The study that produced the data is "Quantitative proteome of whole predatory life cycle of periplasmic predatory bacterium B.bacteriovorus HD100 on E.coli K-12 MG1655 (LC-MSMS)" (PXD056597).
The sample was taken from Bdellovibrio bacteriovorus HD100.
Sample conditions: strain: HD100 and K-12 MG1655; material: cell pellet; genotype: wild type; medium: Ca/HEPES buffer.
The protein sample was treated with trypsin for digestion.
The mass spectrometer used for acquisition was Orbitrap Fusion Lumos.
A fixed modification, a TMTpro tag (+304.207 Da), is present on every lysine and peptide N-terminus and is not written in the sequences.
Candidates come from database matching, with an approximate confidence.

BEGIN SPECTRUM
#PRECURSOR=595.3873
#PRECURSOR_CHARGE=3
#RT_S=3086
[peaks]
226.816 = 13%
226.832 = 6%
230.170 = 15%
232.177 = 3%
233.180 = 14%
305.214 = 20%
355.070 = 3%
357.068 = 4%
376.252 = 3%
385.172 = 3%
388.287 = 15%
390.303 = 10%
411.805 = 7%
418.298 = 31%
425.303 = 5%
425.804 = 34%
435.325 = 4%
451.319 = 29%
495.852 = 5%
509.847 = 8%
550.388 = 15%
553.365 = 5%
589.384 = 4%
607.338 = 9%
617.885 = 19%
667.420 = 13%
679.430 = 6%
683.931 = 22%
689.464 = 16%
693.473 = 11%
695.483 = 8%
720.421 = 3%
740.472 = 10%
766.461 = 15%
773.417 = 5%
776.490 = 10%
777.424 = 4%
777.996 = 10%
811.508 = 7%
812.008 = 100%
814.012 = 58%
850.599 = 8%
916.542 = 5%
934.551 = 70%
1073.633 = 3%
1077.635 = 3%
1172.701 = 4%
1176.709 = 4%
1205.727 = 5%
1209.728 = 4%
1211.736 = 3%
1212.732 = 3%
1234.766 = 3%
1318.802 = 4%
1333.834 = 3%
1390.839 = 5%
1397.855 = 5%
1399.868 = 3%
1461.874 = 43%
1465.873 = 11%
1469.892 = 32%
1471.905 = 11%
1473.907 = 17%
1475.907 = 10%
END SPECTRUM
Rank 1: LKPASEVK
Confidence: 0.99
Mods: only the fixed ones
Elemental formula: C63[13C]21H145N13[15N]6O21
Theoretical neutral mass: 1783.1389 Da
Precursor mass error: +0.7 ppm
Explained intensity: 38%
Protein match: Putative disulphide-isomerase (Bd1341, Q6MNB8)
Residues: 109-116
Residues the ladder does not order: P3-A4
Explained peaks: {"305.214": "cleaved tag", "385.172": "internal-PASE", "390.303": "a1", "418.298": "b1", "425.804": "b2++", "451.319": "y1", "509.847": "b4++", "550.388": "y2", "553.365": "b5++", "589.384": "precursor-H2O+++", "617.885": "b6++", "667.420": "b7++", "679.430": "y3", "683.931": "y7++", "766.461": "y4", "850.599": "b2", "916.542": "y6-H2O", "934.551": "y6", "1234.766": "b6", "1333.834": "b7"}